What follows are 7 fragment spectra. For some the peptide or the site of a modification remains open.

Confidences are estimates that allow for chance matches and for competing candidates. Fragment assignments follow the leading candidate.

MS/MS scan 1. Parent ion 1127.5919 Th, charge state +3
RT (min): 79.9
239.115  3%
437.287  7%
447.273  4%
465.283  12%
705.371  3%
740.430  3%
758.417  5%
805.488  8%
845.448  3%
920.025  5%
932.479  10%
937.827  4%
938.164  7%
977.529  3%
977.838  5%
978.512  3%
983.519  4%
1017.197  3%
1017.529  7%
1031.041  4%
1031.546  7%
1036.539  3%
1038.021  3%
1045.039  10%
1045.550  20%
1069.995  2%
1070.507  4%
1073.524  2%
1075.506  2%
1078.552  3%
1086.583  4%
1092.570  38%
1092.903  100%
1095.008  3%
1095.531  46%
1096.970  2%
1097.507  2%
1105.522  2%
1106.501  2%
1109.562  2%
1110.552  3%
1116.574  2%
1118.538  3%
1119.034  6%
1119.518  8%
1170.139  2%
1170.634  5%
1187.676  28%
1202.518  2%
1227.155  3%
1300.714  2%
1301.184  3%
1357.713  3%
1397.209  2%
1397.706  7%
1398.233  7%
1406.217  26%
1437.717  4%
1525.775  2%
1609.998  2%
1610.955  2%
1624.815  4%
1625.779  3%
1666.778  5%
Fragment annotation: no assignments
Top hit: no peptide assigned

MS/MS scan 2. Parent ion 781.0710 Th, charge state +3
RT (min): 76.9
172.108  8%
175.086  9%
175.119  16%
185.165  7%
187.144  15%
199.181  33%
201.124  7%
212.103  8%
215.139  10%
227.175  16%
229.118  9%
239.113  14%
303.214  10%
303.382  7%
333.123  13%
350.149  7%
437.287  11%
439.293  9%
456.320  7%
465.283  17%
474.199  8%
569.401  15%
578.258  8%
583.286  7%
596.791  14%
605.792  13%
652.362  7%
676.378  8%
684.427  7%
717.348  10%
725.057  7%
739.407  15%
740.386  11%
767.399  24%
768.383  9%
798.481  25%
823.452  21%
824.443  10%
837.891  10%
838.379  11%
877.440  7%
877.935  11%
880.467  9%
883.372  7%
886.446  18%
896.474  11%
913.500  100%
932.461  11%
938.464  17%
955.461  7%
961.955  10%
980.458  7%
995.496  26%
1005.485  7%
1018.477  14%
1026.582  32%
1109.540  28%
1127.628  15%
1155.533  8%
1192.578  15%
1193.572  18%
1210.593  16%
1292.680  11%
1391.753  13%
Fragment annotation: no assignments
Top hit: unknown

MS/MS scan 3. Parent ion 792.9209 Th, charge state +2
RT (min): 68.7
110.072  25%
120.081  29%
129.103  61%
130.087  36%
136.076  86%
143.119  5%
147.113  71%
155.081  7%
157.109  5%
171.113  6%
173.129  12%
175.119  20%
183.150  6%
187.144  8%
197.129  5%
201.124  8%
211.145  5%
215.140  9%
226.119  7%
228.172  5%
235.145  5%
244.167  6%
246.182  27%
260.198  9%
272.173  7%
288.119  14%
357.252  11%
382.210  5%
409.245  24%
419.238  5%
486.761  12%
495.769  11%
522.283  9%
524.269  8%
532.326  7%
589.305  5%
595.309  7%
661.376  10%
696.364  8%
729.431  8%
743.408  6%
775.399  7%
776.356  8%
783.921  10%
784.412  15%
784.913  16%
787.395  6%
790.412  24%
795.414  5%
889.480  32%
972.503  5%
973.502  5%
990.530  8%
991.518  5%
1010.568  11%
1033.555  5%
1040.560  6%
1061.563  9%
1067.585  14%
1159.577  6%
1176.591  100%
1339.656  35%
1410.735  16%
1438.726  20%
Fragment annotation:
y1: 147.113
y3: 409.245
y4: 524.269
b2: 228.172
b10: 1061.563
b11: 1176.591
b13: 1438.726
y1-H2O: 129.103
y1-NH3: 130.087
y12-H2O: 1339.656
b2-NH3: 211.145
b10-H2O^2+: 522.283
a13: 1410.735
p-NH3^2+: 784.412
immonium F: 120.081
immonium Y: 136.076
p-NH3^2+ isotope: 784.913
Top hit: KVEPFSGTKSDVYK [very weak]

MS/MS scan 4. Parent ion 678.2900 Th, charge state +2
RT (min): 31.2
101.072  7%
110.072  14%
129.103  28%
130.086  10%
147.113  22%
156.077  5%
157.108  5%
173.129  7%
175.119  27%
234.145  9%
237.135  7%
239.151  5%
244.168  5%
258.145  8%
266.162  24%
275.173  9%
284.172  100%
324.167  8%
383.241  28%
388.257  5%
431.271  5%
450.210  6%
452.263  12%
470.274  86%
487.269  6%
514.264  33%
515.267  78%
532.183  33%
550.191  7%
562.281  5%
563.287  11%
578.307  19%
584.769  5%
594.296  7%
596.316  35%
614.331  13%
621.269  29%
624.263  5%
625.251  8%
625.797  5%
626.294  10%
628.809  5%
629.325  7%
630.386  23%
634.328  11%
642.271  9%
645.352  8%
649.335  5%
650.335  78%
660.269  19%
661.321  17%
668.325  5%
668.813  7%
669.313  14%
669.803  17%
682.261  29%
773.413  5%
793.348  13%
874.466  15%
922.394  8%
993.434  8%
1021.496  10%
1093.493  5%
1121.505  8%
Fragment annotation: no assignments
Top hit: no peptide assigned

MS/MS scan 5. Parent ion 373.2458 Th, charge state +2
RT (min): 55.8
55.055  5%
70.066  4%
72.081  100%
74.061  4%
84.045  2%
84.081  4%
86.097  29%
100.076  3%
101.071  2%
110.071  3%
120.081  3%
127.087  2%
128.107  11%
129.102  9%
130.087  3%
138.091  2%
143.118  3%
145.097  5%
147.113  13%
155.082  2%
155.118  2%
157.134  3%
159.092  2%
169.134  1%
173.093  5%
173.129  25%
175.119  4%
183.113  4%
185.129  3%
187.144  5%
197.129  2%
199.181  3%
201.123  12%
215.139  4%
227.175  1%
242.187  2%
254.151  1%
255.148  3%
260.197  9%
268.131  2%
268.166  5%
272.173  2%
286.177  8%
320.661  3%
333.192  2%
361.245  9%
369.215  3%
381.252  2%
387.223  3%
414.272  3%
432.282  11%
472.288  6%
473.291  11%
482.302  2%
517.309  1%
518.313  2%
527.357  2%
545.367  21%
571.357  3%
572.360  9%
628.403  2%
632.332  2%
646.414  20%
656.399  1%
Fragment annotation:
y1: 147.113
y2: 260.197
y3: 361.245
y4: 432.282
y5: 545.367
y6: 646.414
b2: 201.123
y1-H2O: 129.102
y1-NH3: 130.087
y2-H2O: 242.187
y4-H2O: 414.272
y5-H2O: 527.357
y6-H2O: 628.403
b2-H2O: 183.113
a2: 173.129
int AT-CO: 145.097
int AT-H2O: 155.082
int LA-CO: 157.134
int AT: 173.093
int LA: 185.129
int TL-CO: 187.144
int TL-H2O: 197.129
int TL: 215.139
int TLA-H2O: 268.166
int TLA: 286.177
int TLAT: 387.223
immonium V: 72.081
immonium T: 74.061
immonium K-NH3: 84.081
immonium L/I: 86.097
Top hit: VTLATLK [strong]
Chemical formula: C34H64N8O10

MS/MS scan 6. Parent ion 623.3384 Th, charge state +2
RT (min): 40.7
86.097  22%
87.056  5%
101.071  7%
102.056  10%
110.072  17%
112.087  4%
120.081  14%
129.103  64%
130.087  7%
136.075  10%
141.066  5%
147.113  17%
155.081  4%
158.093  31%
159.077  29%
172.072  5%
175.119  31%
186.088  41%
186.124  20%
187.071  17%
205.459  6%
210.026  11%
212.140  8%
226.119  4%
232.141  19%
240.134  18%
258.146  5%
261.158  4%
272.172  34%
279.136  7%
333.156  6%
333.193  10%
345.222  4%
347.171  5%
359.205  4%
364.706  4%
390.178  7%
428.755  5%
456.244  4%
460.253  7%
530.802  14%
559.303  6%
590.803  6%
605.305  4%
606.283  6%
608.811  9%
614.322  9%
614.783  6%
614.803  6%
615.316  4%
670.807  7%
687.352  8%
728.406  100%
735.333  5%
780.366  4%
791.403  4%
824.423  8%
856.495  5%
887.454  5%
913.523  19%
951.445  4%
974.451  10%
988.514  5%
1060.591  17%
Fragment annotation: no assignments
Top hit: no peptide assigned

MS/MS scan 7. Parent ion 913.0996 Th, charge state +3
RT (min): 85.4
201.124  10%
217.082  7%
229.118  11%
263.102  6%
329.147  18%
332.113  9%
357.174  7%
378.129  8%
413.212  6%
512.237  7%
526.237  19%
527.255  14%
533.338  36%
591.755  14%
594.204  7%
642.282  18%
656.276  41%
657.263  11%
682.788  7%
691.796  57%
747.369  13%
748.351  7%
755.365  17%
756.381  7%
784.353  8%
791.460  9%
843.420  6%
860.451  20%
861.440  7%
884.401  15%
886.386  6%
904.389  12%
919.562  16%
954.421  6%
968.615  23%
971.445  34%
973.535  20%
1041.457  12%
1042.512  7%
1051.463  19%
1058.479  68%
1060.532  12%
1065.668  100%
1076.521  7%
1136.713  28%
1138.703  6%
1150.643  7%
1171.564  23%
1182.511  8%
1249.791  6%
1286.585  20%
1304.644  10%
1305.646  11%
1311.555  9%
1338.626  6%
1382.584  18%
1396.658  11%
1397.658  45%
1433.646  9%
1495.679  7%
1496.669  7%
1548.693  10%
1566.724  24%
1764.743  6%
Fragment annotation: no assignments
Top hit: unknown

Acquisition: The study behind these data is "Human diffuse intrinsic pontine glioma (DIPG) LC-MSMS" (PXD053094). The sample was prepared from Homo sapiens. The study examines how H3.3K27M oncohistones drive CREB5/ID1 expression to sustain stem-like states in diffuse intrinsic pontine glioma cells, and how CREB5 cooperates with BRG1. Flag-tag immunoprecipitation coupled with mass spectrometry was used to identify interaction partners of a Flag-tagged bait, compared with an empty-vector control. Experimental condition: material: anti-Flag immunoprecipitate from whole-cell lysate; extract: Flag affinity pull-down, SDS-PAGE gel bands. The proteins underwent trypsin digestion. MS instrument: Q Exactive HF | fragmentation: HCD.